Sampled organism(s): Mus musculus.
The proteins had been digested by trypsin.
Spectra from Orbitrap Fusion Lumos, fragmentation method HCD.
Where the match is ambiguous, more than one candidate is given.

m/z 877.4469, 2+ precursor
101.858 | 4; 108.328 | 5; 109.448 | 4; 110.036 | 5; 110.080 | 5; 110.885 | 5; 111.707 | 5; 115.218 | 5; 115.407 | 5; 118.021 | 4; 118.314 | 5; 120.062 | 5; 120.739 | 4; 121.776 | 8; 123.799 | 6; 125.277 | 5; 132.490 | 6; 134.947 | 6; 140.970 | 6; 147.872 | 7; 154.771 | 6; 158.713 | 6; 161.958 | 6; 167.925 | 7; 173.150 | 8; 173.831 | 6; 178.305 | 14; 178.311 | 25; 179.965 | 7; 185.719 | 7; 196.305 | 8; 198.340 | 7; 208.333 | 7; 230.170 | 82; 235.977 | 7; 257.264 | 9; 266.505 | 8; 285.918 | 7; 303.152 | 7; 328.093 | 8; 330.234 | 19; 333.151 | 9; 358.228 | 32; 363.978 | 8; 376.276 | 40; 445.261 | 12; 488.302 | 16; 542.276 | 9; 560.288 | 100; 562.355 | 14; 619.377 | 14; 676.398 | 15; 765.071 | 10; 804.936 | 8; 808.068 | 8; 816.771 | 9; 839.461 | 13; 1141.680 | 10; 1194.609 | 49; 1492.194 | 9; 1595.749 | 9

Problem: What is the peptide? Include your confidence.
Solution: [+229.1629]-QSDPSGNYGGWK[+229.1629] (very high)

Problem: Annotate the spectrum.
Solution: intact tag at 230.170; a1 at 330.234; b1 at 358.228; y1 at 376.276; b2 at 445.261; b3-H2O at 542.276; b3 at 560.288; y2 at 562.355; y3 at 619.377; y4 at 676.398; y5 at 839.461; y9 at 1194.609